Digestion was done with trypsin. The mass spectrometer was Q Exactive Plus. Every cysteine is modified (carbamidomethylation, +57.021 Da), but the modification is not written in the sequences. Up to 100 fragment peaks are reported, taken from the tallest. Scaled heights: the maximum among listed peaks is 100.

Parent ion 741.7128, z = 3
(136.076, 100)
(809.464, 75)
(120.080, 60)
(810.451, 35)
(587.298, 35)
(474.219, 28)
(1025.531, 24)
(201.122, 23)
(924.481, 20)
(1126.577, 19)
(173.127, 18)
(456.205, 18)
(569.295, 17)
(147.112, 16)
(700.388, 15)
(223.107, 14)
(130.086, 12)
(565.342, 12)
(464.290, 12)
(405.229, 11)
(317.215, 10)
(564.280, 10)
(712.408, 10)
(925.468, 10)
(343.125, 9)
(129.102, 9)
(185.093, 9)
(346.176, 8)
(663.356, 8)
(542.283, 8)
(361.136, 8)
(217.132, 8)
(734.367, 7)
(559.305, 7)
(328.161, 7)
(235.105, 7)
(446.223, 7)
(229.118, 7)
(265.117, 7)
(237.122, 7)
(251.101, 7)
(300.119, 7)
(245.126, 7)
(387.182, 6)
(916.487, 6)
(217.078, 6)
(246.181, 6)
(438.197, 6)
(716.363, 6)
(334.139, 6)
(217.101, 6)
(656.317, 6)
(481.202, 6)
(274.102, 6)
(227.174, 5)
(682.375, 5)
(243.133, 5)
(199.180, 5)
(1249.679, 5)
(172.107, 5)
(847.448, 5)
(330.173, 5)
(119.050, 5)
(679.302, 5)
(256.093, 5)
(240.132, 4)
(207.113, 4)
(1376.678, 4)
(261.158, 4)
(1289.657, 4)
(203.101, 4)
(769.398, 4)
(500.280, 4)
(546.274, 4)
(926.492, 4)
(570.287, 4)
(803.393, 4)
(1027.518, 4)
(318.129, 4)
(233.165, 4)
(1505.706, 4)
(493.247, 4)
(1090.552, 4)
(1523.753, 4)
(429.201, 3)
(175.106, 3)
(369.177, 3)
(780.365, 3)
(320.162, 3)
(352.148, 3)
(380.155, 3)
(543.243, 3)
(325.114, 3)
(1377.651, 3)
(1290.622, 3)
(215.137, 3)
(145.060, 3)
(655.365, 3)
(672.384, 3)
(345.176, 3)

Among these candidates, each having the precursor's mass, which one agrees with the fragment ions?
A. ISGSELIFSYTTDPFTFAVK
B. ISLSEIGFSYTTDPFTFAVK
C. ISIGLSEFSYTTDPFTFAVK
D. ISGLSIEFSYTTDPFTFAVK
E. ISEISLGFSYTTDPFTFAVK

Candidate A. b and y ions with a match: 20 for A, 17 for B, 17 for C, 17 for D and 17 for E.

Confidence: very high
Matched peaks: y1 = 147.112, y2 = 246.181, y3 = 317.215, y4 = 464.290, y5 = 565.342, y6 = 712.408, y7 = 809.464, y7++ = 405.229, y8 = 924.481, y9 = 1025.531, y10 = 1126.577, y11 = 1289.657, y12 = 1376.678, y13 = 1523.753, b2 = 201.122, b4 = 345.176, b5 = 474.219, b6 = 587.298, b7 = 700.388, b8 = 847.448, y1-H2O = 129.102, y1-NH3 = 130.086, y13-H2O = 1505.706, b3-H2O = 240.132, b5-H2O = 456.205, b6-H2O = 569.295, b7-H2O = 682.375, b9-H2O = 916.487, a2 = 173.127, a5 = 446.223, a6 = 559.305, int(SG) = 145.060, int(TT-CO) = 175.106, int(TT-H2O) = 185.093, int(LI-CO) = 199.180, int(TT) = 203.101, int(FS-CO) = 207.113, int(EL-CO) = 215.137, int(PF-CO) = 217.132, int(SY-CO) = 223.107, int(LI) = 227.174, int(IF-CO) = 233.165, int(FS) = 235.105, int(YT-CO) = 237.122, int(EL) = 243.133, int(PF) = 245.126, int(SY) = 251.101, int(GSE-H2O) = 256.093, int(IF) = 261.158, int(YT) = 265.117, int(GSE) = 274.102, int(TTD-H2O) = 300.119, int(TTD) = 318.129, int(TFA) = 320.162, int(SYT-H2O) = 334.139, int(PFT) = 346.176, int(SYT) = 352.148, int(SGSE) = 361.136, int(PFTF) = 493.247, int(PFTFA) = 564.280, immonium F = 120.080, immonium Y = 136.076